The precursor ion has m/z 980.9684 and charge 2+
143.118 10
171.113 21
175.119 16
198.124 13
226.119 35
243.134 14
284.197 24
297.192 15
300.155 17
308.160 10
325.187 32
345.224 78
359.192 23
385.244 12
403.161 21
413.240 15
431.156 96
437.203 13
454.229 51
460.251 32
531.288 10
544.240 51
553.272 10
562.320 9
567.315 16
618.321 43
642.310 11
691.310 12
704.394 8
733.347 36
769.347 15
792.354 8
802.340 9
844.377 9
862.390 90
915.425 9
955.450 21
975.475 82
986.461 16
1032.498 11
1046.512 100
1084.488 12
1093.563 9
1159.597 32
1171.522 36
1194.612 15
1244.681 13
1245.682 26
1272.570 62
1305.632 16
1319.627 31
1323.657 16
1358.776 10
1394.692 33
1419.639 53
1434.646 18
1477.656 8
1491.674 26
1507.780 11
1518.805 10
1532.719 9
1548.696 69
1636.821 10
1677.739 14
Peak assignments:
y1+	175.119
y3+	345.224
y4+	460.251
y5+	531.288
y6+	618.321
y7+	733.347
y8+	862.390
y9+	975.475
y10+	1046.512
y11+	1159.597
y12+	1319.627
y13+	1434.646
y14+	1491.674
y15+	1548.696
y16+	1677.739
b2+	171.113
b3+	284.197
b4+	413.240
b7+	642.310
b8+	802.340
b9+	915.425
b10+	986.461
y8-H2O+	844.377
a2+	143.118
a4+	385.244
int LE	243.134
int GLE	300.155
Candidates, best first: {"LGLEGGDC[+57.0215]LAIEDSAN[+0.9840]GLR": 0.99}
Share of listed intensity explained: 51%
Backbone bonds with an ion: 16 of 18
Source protein: Protein CbbY, chromosomal (cbbYC, P40119)
Protein positions: 168-186
Taxon: Cupriavidus necator
Precursor neutral mass: 1959.922 Da
Residues whose order the peaks leave open: L1-G2, G17-L18

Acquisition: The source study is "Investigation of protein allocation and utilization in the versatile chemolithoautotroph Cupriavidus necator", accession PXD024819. The sample analysed here came from Cupriavidus necator H16. Experimental condition: strain: H16 (DSM 428); genome: GCA_000009285.2; material: whole cells; setting: chemostat steady state; medium: minimal medium, ammonium limitation (fructose carbon source); dilution rate: 0.25 per hour. The proteins underwent trypsin digestion. Precursors were fragmented using HCD; instrument: Q Exactive HF.